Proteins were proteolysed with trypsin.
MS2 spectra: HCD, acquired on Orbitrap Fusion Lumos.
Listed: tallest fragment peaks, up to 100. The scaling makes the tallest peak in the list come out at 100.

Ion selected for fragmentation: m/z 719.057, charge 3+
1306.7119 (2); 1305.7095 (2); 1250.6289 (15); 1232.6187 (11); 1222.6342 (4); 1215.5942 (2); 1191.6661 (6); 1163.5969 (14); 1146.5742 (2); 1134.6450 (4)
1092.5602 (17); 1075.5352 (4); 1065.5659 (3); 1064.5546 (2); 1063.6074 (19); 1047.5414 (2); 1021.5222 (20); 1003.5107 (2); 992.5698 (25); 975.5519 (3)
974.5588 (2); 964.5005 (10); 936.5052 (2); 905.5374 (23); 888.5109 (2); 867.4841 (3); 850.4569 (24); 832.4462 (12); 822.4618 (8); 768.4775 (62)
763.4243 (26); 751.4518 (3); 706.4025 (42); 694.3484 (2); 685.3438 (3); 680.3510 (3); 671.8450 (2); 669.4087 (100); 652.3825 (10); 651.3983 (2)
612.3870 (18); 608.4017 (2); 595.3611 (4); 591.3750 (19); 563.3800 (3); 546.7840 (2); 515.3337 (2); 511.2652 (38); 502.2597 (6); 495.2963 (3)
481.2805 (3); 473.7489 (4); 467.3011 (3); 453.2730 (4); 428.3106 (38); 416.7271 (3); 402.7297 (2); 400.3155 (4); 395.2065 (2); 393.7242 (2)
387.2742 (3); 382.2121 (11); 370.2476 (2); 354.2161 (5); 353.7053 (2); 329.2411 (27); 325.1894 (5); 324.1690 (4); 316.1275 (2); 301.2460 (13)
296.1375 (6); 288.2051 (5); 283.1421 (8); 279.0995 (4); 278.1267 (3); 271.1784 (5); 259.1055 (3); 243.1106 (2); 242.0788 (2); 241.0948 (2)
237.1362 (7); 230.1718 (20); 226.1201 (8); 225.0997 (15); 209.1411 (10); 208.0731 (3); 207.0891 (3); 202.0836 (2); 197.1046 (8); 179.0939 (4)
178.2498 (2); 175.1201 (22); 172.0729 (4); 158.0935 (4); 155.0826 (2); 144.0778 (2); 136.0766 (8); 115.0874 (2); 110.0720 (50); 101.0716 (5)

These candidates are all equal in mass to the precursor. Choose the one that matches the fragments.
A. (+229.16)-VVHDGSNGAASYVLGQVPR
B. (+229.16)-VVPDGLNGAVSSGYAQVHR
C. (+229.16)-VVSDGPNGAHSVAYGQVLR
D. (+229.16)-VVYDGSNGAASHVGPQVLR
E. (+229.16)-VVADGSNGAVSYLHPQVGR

D fits best. Matching the b and y ions to the spectrum gives 6 for A, 3 for B, 10 for C, 26 for D and 3 for E.

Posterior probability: 0.99
Annotation: immonium Q (101.0716) | immonium H (110.0720) | immonium Y (136.0766) | internal-NG-CO (144.0778) | internal-GP (155.0826) | y1-NH3 (158.0935) | internal-NG (172.0729) | y1 (175.1201) | internal-SH-CO (197.1046) | internal-SN (202.0836) | internal-SH-H2O (207.0891) | internal-HV-CO (209.1411) | internal-SH (225.0997) | internal-PQ (226.1201) | tag ion (230.1718) | internal-HV (237.1362) | internal-GSN-H2O (241.0948) | internal-NGA (243.1106) | internal-GSN (259.1055) | y2-NH3 (271.1784) | internal-ASH-H2O (278.1267) | internal-YD (279.0995) | internal-GPQ (283.1421) | y2 (288.2051) | internal-ASH (296.1375) | a1 (301.2460) | internal-GSNG (316.1275) | internal-SHV (324.1690) | internal-PQV (325.1894) | b1 (329.2411) | y3-NH3 (370.2476) | internal-VGPQ (382.2121) | y3 (387.2742) | internal-ASHV (395.2065) | a2 (400.3155) | b2 (428.3106) | y8^2 (453.2730) | y4 (515.3337) | a3 (563.3800) | b3 (591.3750) | y5-NH3 (595.3611) | y5 (612.3870) | y6-NH3 (652.3825) | y6 (669.4087) | b12-H2O^2 (685.3438) | b12^2 (694.3484) | b4 (706.4025) | y7-NH3 (751.4518) | b5 (763.4243) | y7 (768.4775) | a6 (822.4618) | b6-H2O (832.4462) | b6 (850.4569) | y8-NH3 (888.5109) | y8 (905.5374) | a7 (936.5052) | b7 (964.5005) | y9-H2O (974.5588) | y9-NH3 (975.5519) | y9 (992.5698) | b8-H2O (1003.5107) | b8 (1021.5222) | y10 (1063.6074) | b9-NH3 (1075.5352) | b9 (1092.5602) | y11 (1134.6450) | b10-NH3 (1146.5742) | b10 (1163.5969) | y12 (1191.6661) | a11 (1222.6342) | b11-H2O (1232.6187) | b11 (1250.6289) | y13 (1305.7095) | y13 M+1 (1306.7119)